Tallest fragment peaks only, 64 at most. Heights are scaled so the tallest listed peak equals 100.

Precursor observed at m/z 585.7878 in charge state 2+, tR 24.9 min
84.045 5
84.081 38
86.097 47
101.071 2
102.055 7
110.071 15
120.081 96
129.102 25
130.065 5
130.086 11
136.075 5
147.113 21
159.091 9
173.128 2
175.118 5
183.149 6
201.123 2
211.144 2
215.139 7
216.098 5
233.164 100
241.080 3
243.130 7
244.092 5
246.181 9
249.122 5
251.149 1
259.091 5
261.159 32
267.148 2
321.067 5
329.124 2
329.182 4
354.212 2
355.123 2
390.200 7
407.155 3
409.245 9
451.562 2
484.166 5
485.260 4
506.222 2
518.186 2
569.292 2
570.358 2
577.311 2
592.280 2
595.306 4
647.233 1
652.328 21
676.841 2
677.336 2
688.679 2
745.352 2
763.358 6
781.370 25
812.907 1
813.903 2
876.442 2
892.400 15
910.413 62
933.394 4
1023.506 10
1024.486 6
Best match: FLEEGGEYVK, 99%
Modified residues: none
Chemical formula: C54H79N11O18
Monoisotopic mass: 1169.5605 Da
Precursor mass error: +0.5 ppm
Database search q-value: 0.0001
From protein: RWD domain-containing protein (NEZAVI_LOCUS15579, A0A9P0MY12)
Species: Nezara viridula
Precursor neutral mass: 1169.561 Da
Order not fixed by the main ion series: G6-E7
Identified fragments: {"y1": 147.11, "y2": 246.18, "y3": 409.25, "y5": 595.31, "y6": 652.33, "y7": 781.37, "y8": 910.41, "y9": 1023.51, "b2": 261.16, "b3": 390.20, "y1-H2O": 129.10, "y1-NH3": 130.09, "y7-H2O": 763.36, "y8-H2O": 892.40, "a2": 233.16, "int EE-H2O": 241.08, "int EGG": 244.09, "int EE": 259.09, "int GGEY": 407.16, "immonium E-H2O": 84.05, "immonium K-NH3": 84.08, "immonium L/I": 86.10, "immonium E": 102.06, "immonium F": 120.08, "immonium Y": 136.08}

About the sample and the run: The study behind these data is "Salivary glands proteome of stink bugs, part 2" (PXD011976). Taxon: Nezara viridula. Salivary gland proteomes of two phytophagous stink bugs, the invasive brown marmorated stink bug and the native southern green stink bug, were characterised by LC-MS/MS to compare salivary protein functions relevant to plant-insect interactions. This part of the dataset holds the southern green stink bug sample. Sample details: material: salivary glands; sex and stage: mature female; extract: soluble protein extract, trypsin digest. Digestion: trypsin. For these measurements the instrument was Q Exactive Plus.